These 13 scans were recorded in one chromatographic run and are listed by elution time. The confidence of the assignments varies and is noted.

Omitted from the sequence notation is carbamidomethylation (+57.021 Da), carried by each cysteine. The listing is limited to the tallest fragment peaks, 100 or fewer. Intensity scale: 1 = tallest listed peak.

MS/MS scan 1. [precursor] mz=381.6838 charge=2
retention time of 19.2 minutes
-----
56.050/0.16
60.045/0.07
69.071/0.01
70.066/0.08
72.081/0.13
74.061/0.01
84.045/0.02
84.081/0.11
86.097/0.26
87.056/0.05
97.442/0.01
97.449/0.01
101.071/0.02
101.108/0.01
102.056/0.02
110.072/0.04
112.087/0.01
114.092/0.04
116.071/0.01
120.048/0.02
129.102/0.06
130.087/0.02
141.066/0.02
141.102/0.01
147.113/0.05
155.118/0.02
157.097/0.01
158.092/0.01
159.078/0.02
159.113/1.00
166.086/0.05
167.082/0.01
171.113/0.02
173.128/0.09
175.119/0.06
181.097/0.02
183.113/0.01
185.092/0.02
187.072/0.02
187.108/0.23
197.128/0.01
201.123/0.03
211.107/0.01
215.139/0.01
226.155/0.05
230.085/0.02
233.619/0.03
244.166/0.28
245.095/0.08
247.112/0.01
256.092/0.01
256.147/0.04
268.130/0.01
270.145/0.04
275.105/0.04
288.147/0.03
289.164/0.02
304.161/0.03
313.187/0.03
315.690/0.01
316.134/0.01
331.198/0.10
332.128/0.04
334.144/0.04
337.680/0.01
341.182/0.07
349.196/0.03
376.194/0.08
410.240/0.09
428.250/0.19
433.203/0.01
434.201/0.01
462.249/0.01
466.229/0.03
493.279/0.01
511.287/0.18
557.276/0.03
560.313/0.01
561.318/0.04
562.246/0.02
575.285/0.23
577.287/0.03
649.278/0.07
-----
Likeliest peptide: no peptide assigned

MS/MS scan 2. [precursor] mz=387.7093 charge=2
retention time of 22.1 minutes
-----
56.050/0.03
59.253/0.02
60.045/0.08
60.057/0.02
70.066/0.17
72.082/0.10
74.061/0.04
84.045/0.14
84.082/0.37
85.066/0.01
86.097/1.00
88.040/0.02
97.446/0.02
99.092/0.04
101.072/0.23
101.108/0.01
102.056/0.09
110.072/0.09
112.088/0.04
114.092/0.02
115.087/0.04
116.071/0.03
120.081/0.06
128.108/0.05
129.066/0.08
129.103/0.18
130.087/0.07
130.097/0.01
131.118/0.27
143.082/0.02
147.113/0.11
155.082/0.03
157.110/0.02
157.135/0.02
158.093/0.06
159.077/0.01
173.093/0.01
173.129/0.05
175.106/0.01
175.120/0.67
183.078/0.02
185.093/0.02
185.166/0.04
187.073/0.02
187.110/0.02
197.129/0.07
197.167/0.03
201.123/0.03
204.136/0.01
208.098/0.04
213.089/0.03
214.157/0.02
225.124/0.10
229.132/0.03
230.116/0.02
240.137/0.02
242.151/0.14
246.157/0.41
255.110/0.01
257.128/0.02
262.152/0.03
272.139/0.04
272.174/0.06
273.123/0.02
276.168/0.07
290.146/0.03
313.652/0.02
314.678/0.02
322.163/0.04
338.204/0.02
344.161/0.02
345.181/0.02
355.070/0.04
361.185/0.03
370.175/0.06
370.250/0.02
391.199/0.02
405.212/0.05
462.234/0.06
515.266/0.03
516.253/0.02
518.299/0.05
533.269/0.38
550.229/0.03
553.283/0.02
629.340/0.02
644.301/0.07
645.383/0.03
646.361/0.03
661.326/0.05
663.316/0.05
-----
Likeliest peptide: no reliable match

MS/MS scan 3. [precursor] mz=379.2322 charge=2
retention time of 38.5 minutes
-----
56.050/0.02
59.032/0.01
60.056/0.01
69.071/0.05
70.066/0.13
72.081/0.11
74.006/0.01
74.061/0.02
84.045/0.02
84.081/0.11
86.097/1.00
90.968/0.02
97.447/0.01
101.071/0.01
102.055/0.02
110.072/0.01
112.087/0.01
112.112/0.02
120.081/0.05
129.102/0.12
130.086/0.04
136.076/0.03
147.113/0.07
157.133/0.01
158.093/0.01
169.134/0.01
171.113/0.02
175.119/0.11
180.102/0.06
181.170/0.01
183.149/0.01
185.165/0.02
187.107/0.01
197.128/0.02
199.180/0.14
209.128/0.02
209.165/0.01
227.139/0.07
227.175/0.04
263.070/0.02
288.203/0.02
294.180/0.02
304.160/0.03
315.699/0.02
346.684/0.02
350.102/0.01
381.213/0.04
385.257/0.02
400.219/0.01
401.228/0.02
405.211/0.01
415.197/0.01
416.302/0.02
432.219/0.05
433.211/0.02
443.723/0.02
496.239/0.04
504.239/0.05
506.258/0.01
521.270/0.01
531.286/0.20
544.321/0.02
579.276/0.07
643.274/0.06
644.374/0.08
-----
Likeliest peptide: no confident match

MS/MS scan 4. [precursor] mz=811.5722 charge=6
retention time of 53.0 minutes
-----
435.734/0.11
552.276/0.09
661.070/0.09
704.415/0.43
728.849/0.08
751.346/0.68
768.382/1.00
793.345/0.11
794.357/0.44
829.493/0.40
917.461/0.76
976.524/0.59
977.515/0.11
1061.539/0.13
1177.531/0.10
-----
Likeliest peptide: unidentified

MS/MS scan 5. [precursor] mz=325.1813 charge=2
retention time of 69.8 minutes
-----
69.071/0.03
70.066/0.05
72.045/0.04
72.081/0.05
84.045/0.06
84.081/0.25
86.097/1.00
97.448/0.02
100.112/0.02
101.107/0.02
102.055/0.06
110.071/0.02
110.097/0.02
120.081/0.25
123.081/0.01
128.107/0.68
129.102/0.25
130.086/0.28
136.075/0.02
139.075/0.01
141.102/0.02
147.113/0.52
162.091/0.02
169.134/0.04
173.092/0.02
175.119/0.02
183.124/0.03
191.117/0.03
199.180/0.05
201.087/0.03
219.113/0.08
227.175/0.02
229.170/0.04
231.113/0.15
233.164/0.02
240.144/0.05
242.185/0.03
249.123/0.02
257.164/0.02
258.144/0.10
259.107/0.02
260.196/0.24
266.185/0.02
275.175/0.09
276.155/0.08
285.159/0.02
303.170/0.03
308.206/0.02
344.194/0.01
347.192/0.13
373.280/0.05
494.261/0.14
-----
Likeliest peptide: none found

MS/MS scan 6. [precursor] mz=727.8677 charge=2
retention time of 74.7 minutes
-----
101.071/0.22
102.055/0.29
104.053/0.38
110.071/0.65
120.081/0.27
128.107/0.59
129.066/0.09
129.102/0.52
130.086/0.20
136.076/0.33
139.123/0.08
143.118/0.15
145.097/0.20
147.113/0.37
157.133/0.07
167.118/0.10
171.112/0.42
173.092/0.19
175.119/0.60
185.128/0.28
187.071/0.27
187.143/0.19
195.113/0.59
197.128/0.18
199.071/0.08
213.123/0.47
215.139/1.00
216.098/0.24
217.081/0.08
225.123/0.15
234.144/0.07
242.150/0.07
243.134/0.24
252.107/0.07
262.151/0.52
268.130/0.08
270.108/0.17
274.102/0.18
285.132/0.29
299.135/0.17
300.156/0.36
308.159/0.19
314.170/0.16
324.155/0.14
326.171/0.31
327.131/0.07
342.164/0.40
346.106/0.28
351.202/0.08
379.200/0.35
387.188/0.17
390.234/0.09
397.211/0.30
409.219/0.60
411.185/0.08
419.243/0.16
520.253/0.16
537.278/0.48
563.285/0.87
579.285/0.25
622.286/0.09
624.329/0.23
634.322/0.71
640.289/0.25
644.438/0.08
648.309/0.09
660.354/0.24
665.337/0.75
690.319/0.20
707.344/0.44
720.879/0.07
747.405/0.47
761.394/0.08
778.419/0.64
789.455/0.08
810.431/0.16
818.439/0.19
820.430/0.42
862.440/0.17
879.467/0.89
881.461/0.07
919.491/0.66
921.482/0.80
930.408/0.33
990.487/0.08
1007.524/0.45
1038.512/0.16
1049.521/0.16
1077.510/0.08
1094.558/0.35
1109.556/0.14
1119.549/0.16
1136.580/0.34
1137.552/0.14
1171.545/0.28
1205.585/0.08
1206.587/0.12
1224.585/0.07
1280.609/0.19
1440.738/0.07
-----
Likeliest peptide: unknown

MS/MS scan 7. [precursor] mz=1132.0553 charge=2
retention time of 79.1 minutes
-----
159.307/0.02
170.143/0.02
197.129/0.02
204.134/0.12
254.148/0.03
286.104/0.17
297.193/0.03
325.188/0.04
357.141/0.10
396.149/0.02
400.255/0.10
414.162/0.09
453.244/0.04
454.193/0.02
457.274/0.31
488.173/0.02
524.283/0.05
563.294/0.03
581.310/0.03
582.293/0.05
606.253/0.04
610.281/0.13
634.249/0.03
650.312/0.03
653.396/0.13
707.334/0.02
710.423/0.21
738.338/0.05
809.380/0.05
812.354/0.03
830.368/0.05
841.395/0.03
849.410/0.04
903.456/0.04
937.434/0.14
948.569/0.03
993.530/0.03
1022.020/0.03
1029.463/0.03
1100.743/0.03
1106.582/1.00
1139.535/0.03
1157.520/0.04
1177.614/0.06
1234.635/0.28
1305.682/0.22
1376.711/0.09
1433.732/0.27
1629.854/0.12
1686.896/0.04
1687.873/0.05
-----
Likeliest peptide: not identified

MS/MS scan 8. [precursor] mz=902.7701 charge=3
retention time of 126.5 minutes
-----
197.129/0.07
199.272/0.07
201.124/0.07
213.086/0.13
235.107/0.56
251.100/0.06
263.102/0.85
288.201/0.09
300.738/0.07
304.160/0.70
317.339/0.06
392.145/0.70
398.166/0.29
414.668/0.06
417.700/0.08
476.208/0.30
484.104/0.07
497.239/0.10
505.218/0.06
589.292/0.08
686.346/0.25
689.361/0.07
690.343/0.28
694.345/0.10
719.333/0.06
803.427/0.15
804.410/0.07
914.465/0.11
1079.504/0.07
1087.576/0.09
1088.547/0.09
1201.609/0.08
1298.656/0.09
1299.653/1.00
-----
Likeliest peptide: unassigned

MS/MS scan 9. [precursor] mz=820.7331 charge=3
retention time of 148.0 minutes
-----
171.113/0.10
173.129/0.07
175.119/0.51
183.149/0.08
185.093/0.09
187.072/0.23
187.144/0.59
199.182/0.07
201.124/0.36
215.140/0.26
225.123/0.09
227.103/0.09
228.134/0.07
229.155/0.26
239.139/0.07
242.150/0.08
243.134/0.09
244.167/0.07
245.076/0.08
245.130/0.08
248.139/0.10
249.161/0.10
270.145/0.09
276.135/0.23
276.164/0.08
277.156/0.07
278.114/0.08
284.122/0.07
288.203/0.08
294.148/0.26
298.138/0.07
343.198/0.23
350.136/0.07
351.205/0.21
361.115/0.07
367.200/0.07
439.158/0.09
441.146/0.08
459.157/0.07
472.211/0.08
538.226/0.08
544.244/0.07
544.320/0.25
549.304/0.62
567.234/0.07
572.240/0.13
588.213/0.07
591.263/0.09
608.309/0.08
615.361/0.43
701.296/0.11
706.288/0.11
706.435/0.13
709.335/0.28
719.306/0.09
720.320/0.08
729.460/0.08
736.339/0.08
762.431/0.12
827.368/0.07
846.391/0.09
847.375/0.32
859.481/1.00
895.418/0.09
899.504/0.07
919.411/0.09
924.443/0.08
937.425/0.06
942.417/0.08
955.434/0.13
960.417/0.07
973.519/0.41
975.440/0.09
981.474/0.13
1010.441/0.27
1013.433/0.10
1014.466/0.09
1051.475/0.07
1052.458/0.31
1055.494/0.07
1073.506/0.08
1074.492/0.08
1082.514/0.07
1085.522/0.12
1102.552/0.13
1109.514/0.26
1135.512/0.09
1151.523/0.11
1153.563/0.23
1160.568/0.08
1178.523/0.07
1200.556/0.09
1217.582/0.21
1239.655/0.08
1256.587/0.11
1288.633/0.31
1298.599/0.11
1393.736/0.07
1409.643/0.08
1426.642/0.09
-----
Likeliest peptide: no confident match

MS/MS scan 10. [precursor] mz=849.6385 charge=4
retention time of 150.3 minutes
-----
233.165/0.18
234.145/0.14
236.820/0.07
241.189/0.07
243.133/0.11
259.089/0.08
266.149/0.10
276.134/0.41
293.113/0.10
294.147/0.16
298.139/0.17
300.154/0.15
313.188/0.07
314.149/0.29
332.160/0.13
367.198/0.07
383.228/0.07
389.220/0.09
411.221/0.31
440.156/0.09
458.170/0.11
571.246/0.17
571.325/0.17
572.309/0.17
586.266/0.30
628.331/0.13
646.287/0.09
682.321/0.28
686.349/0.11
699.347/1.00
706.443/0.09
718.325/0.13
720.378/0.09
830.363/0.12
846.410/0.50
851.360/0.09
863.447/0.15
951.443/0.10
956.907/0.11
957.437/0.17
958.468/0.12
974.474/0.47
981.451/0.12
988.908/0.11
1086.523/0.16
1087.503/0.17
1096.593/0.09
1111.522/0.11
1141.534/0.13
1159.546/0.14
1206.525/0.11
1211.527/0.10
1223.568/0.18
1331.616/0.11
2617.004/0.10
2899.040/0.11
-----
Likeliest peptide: no peptide assigned

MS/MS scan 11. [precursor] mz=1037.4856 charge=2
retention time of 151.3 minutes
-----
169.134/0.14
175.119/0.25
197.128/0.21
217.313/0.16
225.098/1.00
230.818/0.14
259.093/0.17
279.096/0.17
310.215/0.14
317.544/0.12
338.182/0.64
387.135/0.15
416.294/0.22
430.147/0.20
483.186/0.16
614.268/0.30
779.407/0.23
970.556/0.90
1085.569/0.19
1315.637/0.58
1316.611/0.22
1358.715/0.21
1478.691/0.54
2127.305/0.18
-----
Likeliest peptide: YDFGIYDDDPEIITLER
Assignment confidence: 90%
Error: -0.6 ppm; Bond coverage: 7 of 16
Marked peaks: 970.556 is y8+, 1315.637 is y11+, 1478.691 is y12+, 175.119 is y1+, 1085.569 is y9+, 279.096 is b2+, 483.186 is b4+

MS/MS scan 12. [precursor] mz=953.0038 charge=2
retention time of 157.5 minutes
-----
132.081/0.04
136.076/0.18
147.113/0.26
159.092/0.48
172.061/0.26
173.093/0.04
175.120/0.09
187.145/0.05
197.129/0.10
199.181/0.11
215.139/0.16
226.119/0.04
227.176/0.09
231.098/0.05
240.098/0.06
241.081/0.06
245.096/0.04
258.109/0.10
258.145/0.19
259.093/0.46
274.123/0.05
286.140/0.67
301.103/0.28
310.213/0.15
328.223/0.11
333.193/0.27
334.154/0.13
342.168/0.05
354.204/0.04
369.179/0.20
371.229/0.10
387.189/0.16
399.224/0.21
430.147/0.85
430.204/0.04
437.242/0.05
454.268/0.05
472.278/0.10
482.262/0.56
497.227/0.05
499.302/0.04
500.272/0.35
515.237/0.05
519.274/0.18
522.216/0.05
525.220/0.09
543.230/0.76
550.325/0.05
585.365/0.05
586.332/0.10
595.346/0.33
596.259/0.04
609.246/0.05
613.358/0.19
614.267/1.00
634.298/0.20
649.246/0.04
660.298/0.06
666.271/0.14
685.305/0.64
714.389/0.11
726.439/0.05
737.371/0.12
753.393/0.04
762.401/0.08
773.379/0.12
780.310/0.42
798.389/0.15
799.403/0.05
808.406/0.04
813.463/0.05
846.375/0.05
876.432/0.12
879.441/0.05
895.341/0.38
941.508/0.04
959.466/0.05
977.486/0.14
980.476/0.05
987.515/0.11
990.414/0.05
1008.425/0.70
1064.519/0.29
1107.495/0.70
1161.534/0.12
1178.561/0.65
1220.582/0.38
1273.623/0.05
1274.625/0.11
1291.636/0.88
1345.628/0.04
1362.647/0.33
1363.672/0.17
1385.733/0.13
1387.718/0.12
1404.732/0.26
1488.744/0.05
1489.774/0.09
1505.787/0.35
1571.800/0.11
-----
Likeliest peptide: unknown

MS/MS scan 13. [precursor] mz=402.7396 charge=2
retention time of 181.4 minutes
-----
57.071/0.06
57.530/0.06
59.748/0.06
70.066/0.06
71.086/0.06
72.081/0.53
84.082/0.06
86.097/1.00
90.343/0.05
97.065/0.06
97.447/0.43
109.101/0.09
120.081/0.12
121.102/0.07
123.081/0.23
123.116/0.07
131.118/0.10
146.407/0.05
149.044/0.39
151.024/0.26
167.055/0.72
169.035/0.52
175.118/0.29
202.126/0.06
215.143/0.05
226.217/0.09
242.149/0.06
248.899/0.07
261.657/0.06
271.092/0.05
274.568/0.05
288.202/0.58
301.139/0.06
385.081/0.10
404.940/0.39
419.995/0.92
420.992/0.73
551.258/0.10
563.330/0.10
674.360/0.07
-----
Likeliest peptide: no reliable match

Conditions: In terms of species, the sample is from Mus musculus. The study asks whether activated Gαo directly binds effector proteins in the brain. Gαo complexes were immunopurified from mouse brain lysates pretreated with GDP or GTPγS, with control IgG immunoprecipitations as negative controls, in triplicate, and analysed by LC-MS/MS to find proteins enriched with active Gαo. Sample details: material: whole brain lysate immunoprecipitate; treatment: anti-Gαo IP, GDP; dose: 100 µM nucleotide; extract: gel plug in-gel tryptic digest. Proteolytic enzyme: trypsin. The mass spectrometer used was Q Exactive Plus, with HCD as the fragmentation method.